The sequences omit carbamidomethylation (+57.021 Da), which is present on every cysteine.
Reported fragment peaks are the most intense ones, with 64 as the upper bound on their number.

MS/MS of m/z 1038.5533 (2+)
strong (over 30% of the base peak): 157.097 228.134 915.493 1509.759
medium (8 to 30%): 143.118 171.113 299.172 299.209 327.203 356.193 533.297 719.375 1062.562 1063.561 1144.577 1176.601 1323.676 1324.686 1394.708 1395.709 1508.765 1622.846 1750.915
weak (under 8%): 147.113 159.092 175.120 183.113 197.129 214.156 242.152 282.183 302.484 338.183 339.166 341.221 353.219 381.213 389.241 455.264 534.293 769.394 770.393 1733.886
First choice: GVAVQINAFNFPVWGSLEK (prob. 99%)
Molecular formula: C98H146N24O26 | Calculated monoisotopic mass: 2075.0840 Da | Error: +3.9 ppm | Explained intensity: 75% | Cleavages seen: 14 of 18 | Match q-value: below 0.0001 | Order not shown by the fragments: G1-V2, P12-V13, G15-S16, L17-E18
Assignments: int(VA-CO) 143.12, y1+ 147.11, b2+ 157.10, immonium W 159.09, int(VA) 171.11, int(PV) 197.13, int(QI-CO) 214.16, b3+ 228.13, int(QI) 242.15, int(AVQ) 299.17, a4+ 299.21, b4+ 327.20, int(VQI) 341.22, int(QIN) 356.19, y3+ 389.24, b5+ 455.26, y5+ 533.30, y6+ 719.38, y8+ 915.49, y9+ 1062.56, y9+ isotope 1063.56, b11-NH3+ 1144.58, y10+ 1176.60, y11+ 1323.68, y12+ 1394.71, y12+ isotope 1395.71, y13+ 1508.77

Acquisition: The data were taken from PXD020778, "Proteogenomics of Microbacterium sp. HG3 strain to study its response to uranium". Sample organism: Microbacterium sp. Proteolysis was carried out with trypsin. The instrument was Q Exactive HF.